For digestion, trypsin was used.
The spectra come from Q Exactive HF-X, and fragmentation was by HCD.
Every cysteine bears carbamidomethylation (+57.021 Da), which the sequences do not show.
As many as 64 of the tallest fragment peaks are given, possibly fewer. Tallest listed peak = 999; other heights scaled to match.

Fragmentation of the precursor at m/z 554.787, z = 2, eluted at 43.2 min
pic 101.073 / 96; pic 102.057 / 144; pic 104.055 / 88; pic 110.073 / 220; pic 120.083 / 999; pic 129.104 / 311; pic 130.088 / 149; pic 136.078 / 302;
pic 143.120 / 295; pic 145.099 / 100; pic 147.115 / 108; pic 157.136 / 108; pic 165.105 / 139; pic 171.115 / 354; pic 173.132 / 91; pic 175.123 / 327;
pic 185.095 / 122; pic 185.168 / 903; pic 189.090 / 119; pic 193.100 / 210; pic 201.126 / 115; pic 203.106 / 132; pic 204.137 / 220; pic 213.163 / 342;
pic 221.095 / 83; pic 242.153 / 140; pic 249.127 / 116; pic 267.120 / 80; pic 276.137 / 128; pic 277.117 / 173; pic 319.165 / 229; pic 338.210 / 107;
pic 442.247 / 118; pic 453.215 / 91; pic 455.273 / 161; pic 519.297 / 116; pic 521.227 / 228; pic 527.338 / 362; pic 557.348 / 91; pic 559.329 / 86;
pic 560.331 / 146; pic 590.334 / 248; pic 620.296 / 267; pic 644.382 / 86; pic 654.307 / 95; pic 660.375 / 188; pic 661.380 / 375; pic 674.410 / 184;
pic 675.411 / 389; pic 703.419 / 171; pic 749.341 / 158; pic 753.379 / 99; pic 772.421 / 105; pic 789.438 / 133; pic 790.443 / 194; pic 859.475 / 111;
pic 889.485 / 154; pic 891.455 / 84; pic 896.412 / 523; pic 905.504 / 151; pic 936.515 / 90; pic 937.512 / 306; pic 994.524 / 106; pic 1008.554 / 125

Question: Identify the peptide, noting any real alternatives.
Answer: VIFEVSDN[Deamidated]GK
Confidence: 99%

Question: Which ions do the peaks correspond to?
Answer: 102.057 [immonium E], 120.083 [immonium F], 129.104 [y1-H2O], 130.088 [y1-NH3], 147.115 [y1], 185.168 [a2], 204.137 [y2], 213.163 [b2], 319.165 [y3], 521.227 [y5], 620.296 [y6], 749.341 [y7], 896.412 [y8]

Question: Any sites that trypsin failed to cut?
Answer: Zero missed sites.

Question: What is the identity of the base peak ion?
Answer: Ion: immonium F. m/z: 120.083. Corresponds to the immonium ion of phenylalanine.

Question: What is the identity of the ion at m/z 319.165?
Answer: m/z 319.165 = y3; the last 3 residues (NGK), charge 1+.